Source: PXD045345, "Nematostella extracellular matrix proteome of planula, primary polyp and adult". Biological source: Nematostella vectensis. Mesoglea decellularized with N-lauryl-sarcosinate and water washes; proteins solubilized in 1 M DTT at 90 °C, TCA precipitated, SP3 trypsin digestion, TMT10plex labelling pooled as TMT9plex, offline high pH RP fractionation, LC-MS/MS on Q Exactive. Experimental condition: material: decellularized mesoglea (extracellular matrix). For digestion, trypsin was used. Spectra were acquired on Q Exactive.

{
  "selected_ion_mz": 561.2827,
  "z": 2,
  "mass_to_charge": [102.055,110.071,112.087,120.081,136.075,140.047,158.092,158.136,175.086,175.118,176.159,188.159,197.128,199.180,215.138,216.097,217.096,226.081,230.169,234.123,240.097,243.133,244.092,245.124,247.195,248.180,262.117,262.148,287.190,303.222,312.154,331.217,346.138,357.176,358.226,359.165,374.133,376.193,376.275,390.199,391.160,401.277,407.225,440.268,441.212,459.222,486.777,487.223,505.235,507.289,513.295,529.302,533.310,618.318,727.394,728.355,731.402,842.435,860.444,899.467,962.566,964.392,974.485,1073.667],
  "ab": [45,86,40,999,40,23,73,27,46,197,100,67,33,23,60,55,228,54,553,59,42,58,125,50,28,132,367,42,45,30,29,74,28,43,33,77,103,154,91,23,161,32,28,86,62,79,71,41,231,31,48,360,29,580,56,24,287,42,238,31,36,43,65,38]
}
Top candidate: FNEIIENSR
Confidence: 99%
Formula: C48H76N14O17 | Calculated monoisotopic mass: 1120.5513 Da | Mass error: -0.4 ppm | Bonds covered: 8 of 8 | Observed mass: 1120.551 Da
Peak identities:
120.081,immonium F
618.318,y5
262.117,b2
731.402,y6
860.444,y7
505.235,y4
175.118,y1
391.160,b3
376.193,y3
244.092,internal NE
374.133,b3-NH3
359.165,y3-NH3
158.092,y1-NH3
974.485,y8
215.138,internal EI-CO
234.123,a2
243.133,internal EI
216.097,internal NE-CO
226.081,internal NE-H2O
245.124,y2-NH3
102.055,immonium E
357.176,internal NEI
262.148,y2
842.435,y7-H2O
487.223,y4-H2O
112.087,immonium R-NH3
728.355,b6-H2O